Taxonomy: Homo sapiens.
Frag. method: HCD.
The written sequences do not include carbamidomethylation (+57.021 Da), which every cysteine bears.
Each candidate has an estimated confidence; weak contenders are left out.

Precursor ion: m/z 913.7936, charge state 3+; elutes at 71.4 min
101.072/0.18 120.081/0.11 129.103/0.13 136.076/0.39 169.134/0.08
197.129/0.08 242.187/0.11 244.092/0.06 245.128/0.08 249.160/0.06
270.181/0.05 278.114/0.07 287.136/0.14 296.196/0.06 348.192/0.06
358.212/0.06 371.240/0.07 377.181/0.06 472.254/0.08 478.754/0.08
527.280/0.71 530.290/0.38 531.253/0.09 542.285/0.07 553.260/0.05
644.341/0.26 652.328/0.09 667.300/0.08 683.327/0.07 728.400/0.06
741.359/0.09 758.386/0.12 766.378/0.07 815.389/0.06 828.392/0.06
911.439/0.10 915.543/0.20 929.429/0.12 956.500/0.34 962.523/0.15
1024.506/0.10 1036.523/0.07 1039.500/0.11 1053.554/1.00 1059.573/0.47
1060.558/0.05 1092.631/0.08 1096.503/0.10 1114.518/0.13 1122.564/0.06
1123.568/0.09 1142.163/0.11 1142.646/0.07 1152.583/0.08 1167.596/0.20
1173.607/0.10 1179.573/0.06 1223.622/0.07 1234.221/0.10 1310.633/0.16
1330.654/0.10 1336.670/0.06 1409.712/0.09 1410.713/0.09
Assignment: TGQPFINPDGSPVVYNPPMTQQPVR
Reliability: 99%
Modifications: none
Formula: C122H187N33O37S
Theoretical neutral mass: 2738.3486 Da
Cleavages seen: 12 of 24
Protein: R3H domain-containing protein 1 (R3HDM1, Q15032)
Location: 491-515
Neutral mass: 2738.359 Da
Matched peaks: 371.240: y3; 728.400: y6; 956.500: y8; 478.754: y8 2+; 1053.554: y9; 527.280: y9 2+; 1167.596: y10; 1330.654: y11; 287.136: b3; 531.253: b5; 644.341: b6; 758.386: b7; 1114.518: b11; 1310.633: b13; 1409.712: b14; 1036.523: y9-NH3; 741.359: b7-NH3; 1096.503: b11-H2O; 169.134: internal PV-CO; 197.129: internal PV; 245.128: internal PF; 278.114: internal YN; 296.196: internal PVV; 358.212: internal PFI; 377.181: internal VYN; 472.254: internal PFIN; 553.260: internal PDGSPV; 101.072: immonium Q; 120.081: immonium F; 136.076: immonium Y; 1410.713: b14 isotope